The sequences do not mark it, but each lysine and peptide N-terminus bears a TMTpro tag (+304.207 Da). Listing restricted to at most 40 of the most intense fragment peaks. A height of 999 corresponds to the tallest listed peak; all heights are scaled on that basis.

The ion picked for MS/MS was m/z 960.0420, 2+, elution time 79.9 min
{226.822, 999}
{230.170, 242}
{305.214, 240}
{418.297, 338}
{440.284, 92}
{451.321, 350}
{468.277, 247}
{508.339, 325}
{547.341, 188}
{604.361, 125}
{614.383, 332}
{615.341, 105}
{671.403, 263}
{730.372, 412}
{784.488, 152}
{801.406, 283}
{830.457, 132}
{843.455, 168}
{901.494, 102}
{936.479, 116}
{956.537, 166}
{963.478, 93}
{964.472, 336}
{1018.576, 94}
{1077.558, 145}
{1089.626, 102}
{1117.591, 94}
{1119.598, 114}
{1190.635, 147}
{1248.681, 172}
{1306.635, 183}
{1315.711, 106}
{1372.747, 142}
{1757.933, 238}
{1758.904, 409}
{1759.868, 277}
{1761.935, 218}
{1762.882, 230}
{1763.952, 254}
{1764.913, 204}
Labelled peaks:
451.32 y(1)
508.34 y(2)
671.40 y(3)
784.49 y(4)
1089.63 y(7)
1315.71 y(9)
1372.75 y(10)
418.30 b(1)
547.34 b(2)
604.36 b(3)
830.46 b(5)
901.49 b(6)
1248.68 b(9)
1117.59 b(8)-H2O
305.21 whole tag
Candidate: LEGPEASFLYGK (confident, 99%)
Molecular formula: C77[13C]14H141N15[15N]4O25 | Explained intensity: 32% | From protein: Organic solvent tolerance-like N-terminal domain-containing protein (Bd0840, Q6MPL1) | Protein positions: 250-261 | Residues whose order the peaks leave open: P4-E5, S7-F8
Apparently also in the isolation window: YFDAYLNDYK (2+), giving y(2) 614.38, b(2) 615.34, b(3) 730.37, b(4) 801.41, y(4) 843.46, y(5) 956.54, b(5) 964.47, b(6) 1077.56, y(6) 1119.60, y(7) 1190.64

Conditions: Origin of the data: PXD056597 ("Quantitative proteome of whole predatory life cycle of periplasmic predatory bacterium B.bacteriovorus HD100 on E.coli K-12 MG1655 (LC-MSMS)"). Biological source: Bdellovibrio bacteriovorus HD100. Experimental condition: strain: HD100 and K-12 MG1655; material: cell pellet; genotype: wild type; medium: Ca/HEPES buffer. Digestion: trypsin. Data acquired on Orbitrap Fusion Lumos.